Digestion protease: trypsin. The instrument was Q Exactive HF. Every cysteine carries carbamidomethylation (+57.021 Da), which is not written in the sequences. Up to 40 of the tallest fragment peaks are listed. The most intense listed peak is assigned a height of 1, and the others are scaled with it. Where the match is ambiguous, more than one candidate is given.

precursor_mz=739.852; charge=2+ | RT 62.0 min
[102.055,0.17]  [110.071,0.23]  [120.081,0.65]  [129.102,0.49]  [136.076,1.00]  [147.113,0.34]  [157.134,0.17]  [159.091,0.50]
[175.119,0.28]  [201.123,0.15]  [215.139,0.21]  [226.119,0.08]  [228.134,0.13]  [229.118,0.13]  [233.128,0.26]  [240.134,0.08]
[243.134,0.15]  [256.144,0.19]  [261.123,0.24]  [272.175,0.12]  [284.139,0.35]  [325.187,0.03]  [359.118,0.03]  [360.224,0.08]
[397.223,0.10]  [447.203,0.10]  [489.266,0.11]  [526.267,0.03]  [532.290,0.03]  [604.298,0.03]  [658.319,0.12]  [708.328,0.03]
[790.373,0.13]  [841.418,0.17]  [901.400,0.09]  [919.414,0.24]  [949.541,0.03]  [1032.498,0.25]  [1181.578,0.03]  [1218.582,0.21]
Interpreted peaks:
- imm. E, 102.055
- y1-H2O, 129.102
- imm. Y, 136.076
- y1, 147.113
- imm. W, 159.091
- int. IE-CO, 215.139
- a2, 233.128
- int. IE, 243.134
- int. PW-CO, 256.144
- b2, 261.123
- int. PW, 284.139
- int. DEN, 359.118
- y3, 360.224
- int. PWI, 397.223
- b3, 447.203
- y4, 489.266
- int. PWIE, 526.267
- y5, 604.298
- y10++, 658.319
- y6, 790.373
- y7-H2O, 901.400
- y7, 919.414
- y8, 1032.498
- y9, 1218.582
Likeliest peptide: YPWIEWDENVK, 99%
Mods: none
Calculated monoisotopic mass: 1477.6878 Da
Residues whose order the peaks leave open: N9-V10